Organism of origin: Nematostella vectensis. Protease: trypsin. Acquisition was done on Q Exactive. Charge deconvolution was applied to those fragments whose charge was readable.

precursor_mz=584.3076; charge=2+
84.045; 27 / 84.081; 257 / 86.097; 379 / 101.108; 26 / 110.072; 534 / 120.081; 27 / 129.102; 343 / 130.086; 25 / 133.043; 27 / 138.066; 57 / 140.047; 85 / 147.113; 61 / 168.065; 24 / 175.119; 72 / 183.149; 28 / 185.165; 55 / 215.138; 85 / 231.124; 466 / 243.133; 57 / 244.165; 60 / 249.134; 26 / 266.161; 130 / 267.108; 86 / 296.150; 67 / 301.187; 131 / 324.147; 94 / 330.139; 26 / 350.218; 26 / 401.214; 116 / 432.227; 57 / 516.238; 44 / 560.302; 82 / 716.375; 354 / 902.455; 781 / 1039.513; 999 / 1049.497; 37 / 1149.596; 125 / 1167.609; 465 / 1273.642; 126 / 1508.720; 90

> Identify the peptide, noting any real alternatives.
KHWGGGIMGPK
Assignment confidence: very strong, 99%
Close rivals: none

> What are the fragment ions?
84.081 K-17 immonium, 86.097 L/I immonium, 101.108 a(1), 110.072 H immonium, 129.102 y(1)-18, 130.086 y(1)-17, 147.113 y(1), 244.165 y(2), 249.134 b(2)-17, 266.161 b(2), 296.150 int HW-28, 301.187 y(3), 324.147 int HW, 432.227 y(4), 716.375 y(8), 902.455 y(9), 1039.513 y(10), 1167.609 p

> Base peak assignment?
m/z 1039.513 is due to y(10), that is, the last 10 residues (HWGGGIMGPK), charge 1+.

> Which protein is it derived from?
60S ribosomal protein L7a (NEMVEDRAFT_v1g236492, A7RN14), residues 235 to 245.

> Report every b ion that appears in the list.
b2.

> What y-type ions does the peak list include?
y1, y2, y3, y4, y8, y9 and y10.